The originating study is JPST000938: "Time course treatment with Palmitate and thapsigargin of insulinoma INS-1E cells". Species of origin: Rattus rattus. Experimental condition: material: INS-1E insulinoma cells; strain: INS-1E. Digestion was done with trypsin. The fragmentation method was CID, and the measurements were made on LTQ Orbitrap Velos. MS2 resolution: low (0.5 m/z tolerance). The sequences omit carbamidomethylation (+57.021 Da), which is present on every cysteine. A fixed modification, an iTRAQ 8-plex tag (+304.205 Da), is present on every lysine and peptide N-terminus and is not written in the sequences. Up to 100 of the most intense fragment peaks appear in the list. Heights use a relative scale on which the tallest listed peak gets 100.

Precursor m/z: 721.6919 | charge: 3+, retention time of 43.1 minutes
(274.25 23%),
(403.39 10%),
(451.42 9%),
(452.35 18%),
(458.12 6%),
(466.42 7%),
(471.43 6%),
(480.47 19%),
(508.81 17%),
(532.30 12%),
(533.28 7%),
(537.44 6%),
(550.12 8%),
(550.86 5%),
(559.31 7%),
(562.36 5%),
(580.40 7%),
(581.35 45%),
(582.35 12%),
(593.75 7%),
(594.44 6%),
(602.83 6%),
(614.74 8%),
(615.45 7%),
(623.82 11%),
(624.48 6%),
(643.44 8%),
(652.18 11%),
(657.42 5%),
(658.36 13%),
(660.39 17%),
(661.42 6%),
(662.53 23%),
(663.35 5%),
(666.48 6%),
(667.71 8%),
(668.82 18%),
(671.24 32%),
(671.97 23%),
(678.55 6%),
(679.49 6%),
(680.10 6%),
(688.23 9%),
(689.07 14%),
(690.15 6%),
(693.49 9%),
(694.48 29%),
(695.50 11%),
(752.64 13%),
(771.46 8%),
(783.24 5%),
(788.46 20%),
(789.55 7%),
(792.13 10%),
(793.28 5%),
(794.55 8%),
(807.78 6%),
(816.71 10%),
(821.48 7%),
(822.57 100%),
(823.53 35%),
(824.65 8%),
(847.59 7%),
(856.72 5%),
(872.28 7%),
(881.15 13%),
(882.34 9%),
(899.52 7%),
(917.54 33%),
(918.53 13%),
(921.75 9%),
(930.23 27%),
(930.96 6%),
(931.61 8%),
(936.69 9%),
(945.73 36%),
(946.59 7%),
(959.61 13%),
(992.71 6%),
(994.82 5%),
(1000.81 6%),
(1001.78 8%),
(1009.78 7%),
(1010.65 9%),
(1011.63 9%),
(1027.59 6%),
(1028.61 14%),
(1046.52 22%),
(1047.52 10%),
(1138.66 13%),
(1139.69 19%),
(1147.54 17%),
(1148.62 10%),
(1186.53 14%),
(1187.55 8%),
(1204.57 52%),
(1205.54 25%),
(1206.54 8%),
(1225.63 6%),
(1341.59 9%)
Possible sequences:
#1 FELQHGTEEQQEEVR, 0.99
Mods: only the fixed ones | Formula: C85[13C]7H143N26[15N]O33 | Mass error: -0.4 ppm
Matched peaks: 274.25 y2, 403.39 y3, 452.35 b1, 480.47 b5++, 508.81 b6++, 532.30 y4, 559.31 b7++, 581.35 b2, 582.35 b2 isotope, 602.83 y10++, 623.82 b8++, 660.39 y5, 661.42 y5 isotope, 662.53 y11-H2O++, 666.48 a3, 671.24 y11++, 694.48 b3, 695.50 b3 isotope, 752.64 b10++, 771.46 y6-NH3, 788.46 y6, 789.55 y6 isotope, 792.13 y13++, 794.55 a4, 816.71 b11++, 822.57 b4, 823.53 b4 isotope, 881.15 b12++, 899.52 y7-H2O, 917.54 y7, 918.53 y7 isotope, 931.61 a5, 936.69 b13-H2O++, 945.73 b13++, 959.61 b5, 1046.52 y8, 1047.52 y8 isotope, 1147.54 y9, 1148.62 y9 isotope, 1204.57 y10, 1205.54 y10 isotope, 1341.59 y11